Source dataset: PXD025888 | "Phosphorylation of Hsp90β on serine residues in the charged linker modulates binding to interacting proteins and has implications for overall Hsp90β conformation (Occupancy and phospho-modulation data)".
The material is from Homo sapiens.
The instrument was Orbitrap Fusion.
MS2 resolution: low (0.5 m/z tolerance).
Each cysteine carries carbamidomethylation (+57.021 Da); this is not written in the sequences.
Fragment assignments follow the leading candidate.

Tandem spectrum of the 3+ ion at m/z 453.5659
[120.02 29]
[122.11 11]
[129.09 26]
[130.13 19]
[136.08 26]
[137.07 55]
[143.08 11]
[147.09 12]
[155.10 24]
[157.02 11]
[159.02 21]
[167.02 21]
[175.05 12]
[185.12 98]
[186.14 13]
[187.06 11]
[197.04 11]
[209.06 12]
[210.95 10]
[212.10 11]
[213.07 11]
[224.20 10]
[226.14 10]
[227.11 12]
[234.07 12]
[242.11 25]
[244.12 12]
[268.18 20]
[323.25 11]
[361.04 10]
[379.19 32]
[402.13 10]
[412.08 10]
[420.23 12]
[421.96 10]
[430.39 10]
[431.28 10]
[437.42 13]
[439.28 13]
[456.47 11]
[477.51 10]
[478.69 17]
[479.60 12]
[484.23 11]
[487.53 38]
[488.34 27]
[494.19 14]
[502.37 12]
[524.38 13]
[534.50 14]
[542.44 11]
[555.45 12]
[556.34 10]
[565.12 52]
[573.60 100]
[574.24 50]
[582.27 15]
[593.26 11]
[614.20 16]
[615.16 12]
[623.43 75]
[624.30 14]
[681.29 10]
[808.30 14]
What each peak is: y1 +R(+10.01) at 185.12; y2 +G at 242.11; y3 +H at 379.19; y4 +W at 565.12; y6 +NE at 808.30; y7 2+ +R(+10.01) at 487.53; y9 2+ +GD at 573.60; y10 2+ +V at 623.43; b2 +LV at 213.07; imm W at 159.02
Putative peptide: LVGDR(+10.01)NEWHGR(+10.01)
Estimated probability: 99%
PTMs: a heavy SILAC label on R5 and a heavy SILAC label on R11
Explained intensity: 36%
From protein: Golgin subfamily A member 2 (GOLGA2, Q08379)
Residues: 892-902
Measured neutral mass: 1357.676 Da